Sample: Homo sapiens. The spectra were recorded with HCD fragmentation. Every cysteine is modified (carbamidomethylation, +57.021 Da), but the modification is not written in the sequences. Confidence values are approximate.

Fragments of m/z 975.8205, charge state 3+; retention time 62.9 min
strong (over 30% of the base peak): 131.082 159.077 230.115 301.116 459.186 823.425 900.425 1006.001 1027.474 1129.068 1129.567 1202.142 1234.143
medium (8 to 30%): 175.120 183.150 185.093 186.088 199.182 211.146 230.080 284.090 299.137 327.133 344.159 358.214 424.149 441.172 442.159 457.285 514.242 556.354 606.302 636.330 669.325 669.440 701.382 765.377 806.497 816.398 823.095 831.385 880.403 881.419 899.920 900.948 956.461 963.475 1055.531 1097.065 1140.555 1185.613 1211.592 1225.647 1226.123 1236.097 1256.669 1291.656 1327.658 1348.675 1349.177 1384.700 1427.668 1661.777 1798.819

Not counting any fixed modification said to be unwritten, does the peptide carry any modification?
Yes, the peptide carries oxidation on M23.

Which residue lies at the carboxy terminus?
Residue: arginine (R).

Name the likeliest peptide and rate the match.
  SAANDPIFVVLHSFTDAIFDEWM[Oxidation]KR [near certain, 99%]

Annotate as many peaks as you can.
131.08 a_2, 159.08 b_2, 175.12 y_1, 183.15 PI-CO internal, 186.09 AN internal, 211.15 PI internal, 230.08 ND internal, 230.12 b_3, 301.12 AND internal, 327.13 b_4-NH3, 344.16 b_4, 358.21 PIF internal, 441.17 b_5-H2O, 442.16 b_5-NH3, 457.29 PIFV internal, 459.19 b_5, 514.24 y_7 2+, 556.35 PIFVV internal, 606.30 y_9 2+, 636.33 y_4, 669.33 b_7, 669.44 PIFVVL internal, 701.38 y_5-CH4SO, 765.38 y_5, 816.40 b_8, 831.39 y_13 2+, 880.40 y_6, 899.92 y_14 2+, 900.43 y_14 2+ isotope, 956.46 y_15 2+, 963.48 y_7-CH4SO, 1006.00 y_16 2+, 1027.47 y_7, 1055.53 y_17 2+, 1097.07 y_18-CH4SO 2+, 1129.07 y_18 2+, 1129.57 y_18 2+ isotope, 1140.56 y_8, 1185.61 y_19 2+, 1202.14 y_20-CH4SO 2+, 1211.59 y_9, 1234.14 y_20 2+, 1291.66 y_21 2+, 1348.68 y_22 2+, 1349.18 y_22 2+ isotope, 1427.67 y_11, 1661.78 y_13, 1798.82 y_14

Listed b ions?
b2, b3, b4, b5, b7 and b8.

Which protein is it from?
L-dopachrome tautomerase (DCT, P40126), residues 385 to 409.